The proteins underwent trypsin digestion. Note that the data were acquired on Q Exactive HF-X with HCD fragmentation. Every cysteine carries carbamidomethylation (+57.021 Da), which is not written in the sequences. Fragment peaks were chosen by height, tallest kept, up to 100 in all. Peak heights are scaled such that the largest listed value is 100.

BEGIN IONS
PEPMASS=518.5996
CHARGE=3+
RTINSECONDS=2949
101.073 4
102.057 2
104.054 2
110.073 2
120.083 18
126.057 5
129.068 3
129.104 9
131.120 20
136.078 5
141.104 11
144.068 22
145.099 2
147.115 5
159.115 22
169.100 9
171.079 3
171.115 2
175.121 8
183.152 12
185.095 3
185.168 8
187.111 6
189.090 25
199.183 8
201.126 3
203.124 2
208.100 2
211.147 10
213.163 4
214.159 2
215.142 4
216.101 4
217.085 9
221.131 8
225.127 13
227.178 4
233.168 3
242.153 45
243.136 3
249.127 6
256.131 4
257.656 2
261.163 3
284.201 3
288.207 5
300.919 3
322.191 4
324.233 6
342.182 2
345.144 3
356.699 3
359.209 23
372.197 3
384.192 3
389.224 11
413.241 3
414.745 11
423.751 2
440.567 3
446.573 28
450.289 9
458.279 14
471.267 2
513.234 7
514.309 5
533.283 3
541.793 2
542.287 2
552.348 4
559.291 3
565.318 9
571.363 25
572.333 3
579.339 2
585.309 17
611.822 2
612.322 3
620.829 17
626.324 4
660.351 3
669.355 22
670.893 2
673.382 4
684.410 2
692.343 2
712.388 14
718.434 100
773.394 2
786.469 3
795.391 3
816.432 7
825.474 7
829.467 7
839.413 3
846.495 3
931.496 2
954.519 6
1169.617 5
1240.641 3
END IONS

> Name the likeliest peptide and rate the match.
DTPASQELFDKFR (almost certain)

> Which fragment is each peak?
101.07 = Imm-Q, 102.06 = Imm-E, 120.08 = Imm-F, 175.12 = y1, 189.09 = a2, 217.09 = b2, 256.13 = int(PAS), 322.19 = y2, 345.14 = int(SQE), 356.70 = y5^2+, 384.19 = int(PASQ), 413.24 = y6^2+, 446.57 = y11^3+, 450.29 = y3, 533.28 = y8-NH3^2+, 541.79 = y8^2+, 565.32 = y4, 585.31 = y9^2+, 611.82 = y10-H2O^2+, 612.32 = y10-H2O^2+ iso1, 620.83 = y10^2+, 626.32 = int(PASQEL), 660.35 = y11-H2O^2+, 669.36 = y11^2+, 712.39 = y5, 825.47 = y6, 954.52 = y7, 1169.62 = y9, 1240.64 = y10